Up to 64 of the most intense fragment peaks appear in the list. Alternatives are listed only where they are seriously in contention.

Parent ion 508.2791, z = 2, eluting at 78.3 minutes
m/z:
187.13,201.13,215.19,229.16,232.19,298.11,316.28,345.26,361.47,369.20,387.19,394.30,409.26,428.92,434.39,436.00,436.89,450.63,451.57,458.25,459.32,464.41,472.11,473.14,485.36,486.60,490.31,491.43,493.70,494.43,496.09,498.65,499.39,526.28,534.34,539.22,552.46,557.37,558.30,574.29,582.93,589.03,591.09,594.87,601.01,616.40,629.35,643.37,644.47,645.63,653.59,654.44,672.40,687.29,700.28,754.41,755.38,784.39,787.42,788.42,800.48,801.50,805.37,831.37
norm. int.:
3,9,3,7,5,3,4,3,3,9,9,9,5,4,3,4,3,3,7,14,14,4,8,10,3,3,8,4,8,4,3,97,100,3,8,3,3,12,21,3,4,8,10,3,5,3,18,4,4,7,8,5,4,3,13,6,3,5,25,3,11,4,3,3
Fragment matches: a2 = 201.13, y2-NH3 = 215.19, b2 = 229.16, y2 = 232.19, b3-H2O = 298.11, b3 = 316.28, y3 = 345.26, b4-H2O = 369.20, b4 = 387.19, y8^2+ = 394.30, b5 = 458.25, y4 = 459.32, precursor-H2O^2+ = 499.39, b6-H2O = 539.22, b6 = 557.37, y5 = 558.30, y6 = 629.35, a7 = 643.37, y7 = 700.28, b8 = 784.39, y8 = 787.42, y8 isotope = 788.42
Putative peptide: DLSAAVNLGR
Estimated confidence: very strong, 99%
Next best: none found
Matched intensity: 50%
Neutral mass: 1014.544 Da
Order not fixed by the main ion series: D1-L2, G9-R10

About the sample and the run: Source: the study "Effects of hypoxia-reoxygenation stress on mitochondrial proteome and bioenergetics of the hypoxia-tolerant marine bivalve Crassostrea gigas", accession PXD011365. The biological material was derived from Magallana gigas. Recorded for this sample: material: gill mitochondria; extract: phosphoprotein-enriched mitochondrial proteins. The enzyme used for digestion was trypsin. Spectra were acquired by CID fragmentation. Expect fragment mass errors of up to 0.5 m/z.